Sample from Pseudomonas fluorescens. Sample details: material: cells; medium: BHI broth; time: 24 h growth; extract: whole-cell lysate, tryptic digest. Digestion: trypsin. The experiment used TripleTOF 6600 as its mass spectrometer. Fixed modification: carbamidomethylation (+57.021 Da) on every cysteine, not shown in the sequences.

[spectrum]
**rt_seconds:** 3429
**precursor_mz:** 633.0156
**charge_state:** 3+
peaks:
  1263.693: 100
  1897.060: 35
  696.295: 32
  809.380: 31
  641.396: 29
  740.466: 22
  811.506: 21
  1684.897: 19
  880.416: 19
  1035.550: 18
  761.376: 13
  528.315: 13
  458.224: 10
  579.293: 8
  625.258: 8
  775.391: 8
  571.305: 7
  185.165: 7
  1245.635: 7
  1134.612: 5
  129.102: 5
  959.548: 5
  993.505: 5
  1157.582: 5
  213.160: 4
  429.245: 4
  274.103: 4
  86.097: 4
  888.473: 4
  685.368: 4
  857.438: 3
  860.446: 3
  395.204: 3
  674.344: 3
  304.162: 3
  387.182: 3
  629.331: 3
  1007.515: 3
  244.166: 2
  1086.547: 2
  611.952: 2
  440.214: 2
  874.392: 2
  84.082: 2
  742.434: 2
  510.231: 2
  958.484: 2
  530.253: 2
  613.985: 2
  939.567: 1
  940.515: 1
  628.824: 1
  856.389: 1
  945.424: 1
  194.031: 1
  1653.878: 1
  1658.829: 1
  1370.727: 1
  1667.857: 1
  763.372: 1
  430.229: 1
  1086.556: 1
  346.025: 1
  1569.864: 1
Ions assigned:
244.166 y2 +PK
429.245 y4 +NA
528.315 y5 +V
641.396 y6 +L
740.466 y7 +V
811.506 y8 +A
939.567 y9 +Q
1569.864 y15
1684.897 y16 +D
213.160 b2 +VL
857.438 b8
958.484 b9 +T
1086.547 b10 +Q
1157.582 b11 +A
579.293 b11^2
628.824 b12^2 +V
685.368 b13^2 +L
1653.878 b16 +VNA
129.102 y1-H2O
1667.857 y16-NH3
185.165 a2
84.082 imm. K-NH3
86.097 imm. L/I
Putative IDs:
#1 VLDTKNADTQAVLVNAPK [99%]
Modifications: none
Elemental formula: C82H141N23O28
Mass error: -3.5 ppm
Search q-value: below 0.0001